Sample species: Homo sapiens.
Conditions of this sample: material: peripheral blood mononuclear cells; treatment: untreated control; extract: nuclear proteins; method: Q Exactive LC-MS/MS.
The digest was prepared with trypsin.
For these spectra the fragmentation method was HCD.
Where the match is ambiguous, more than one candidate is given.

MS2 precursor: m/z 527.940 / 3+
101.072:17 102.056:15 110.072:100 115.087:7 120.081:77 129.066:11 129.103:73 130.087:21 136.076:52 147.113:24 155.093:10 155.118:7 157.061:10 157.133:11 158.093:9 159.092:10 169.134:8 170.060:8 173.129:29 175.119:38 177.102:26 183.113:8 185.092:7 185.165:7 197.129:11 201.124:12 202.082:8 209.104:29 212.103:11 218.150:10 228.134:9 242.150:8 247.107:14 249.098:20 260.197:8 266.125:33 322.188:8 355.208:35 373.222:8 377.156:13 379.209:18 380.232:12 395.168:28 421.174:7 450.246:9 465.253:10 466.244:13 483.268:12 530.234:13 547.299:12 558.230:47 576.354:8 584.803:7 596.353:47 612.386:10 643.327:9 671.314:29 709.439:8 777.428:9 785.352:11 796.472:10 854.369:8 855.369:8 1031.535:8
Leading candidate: HQEYLN[Deamidated]SILQHAK (0.65); HQEYLNSILQHAK picked at isotope +1 (0.35)
Precursor neutral mass: 1580.798 Da
Marked peaks for the first candidate: {"147.113": "y1 +K", "218.150": "y2 +A", "355.208": "y3 +H", "483.268": "y4 +Q", "596.353": "y5 +L", "709.439": "y6 +I", "796.472": "y7 +S", "266.125": "b2 +HQ", "395.168": "b3 +E", "558.230": "b4 +Y", "671.314": "b5 +L", "129.103": "y1-H2O", "130.087": "y1-NH3", "201.124": "y2-NH3", "466.244": "y4-NH3", "249.098": "b2-NH3", "377.156": "b3-H2O", "855.369": "b7-H2O", "530.234": "a4", "209.104": "internal HA", "242.150": "internal LQ", "379.209": "internal LQH", "421.174": "internal QEY", "450.246": "internal LQHA", "101.072": "imm. Q", "102.056": "imm. E", "110.072": "imm. H", "136.076": "imm. Y"}